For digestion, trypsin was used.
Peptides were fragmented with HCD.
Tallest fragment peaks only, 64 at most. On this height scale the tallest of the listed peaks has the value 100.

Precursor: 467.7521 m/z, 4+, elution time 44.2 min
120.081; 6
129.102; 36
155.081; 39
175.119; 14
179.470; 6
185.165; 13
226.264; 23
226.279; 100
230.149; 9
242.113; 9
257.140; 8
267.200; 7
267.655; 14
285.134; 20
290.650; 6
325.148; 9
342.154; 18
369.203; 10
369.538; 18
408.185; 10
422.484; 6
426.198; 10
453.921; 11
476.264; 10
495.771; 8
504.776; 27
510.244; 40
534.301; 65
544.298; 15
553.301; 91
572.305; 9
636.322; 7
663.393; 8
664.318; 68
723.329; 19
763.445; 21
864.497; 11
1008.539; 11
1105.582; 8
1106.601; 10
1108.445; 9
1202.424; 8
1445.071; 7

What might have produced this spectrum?
HFGPAPGVPGSTTKPYVR (confident)

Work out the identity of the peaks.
[(175.12, "y1"), (534.30, "y4"), (267.66, "y4²⁺"), (763.45, "y6"), (864.50, "y7"), (476.26, "y8²⁺"), (1008.54, "y9"), (504.78, "y9²⁺"), (553.30, "y10²⁺"), (369.20, "y10³⁺"), (285.13, "b2"), (342.15, "b3"), (510.24, "b5"), (664.32, "b7"), (495.77, "y9-H2O²⁺"), (544.30, "y10-H2O²⁺"), (257.14, "a2"), (636.32, "a7"), (155.08, "internal-GP"), (230.15, "internal-TK"), (242.11, "internal-PGS"), (572.31, "internal-PGSTTK"), (120.08, "F immonium")]

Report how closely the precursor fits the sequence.
By calculation the m/z is 467.7508, which means an error of +2.8 ppm.

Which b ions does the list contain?
b2, b3, b5 and b7.

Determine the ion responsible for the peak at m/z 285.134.
The peak at m/z 285.134 is assigned to b2, which represents the first 2 residues (HF), charge 1+.

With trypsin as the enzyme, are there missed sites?
None present.